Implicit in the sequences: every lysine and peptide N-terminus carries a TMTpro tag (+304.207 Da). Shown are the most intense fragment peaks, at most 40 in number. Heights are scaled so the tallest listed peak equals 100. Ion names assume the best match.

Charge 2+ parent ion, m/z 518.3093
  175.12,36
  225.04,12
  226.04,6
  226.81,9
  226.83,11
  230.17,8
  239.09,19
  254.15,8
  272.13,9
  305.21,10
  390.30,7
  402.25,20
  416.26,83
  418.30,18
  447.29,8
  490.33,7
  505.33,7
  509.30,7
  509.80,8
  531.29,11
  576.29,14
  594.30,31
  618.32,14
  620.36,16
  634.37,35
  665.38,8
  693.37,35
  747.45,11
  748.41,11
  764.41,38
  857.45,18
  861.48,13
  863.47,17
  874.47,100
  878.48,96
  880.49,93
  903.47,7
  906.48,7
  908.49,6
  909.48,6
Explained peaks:
* 175.12 = y1
* 416.26 = y4
* 531.29 = y5
* 618.32 = y6
* 418.30 = b1
* 505.33 = b2
* 620.36 = b3
* 748.41 = b5
* 390.30 = a1
* 509.30 = precursor-H2O++
* 509.80 = precursor-NH3++
* 305.21 = tag ion
Ranked matches:
#1 LSDGALR 60%
#2 anything else 40%

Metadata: Digestion protease: trypsin. Source instrument: Orbitrap Fusion Lumos.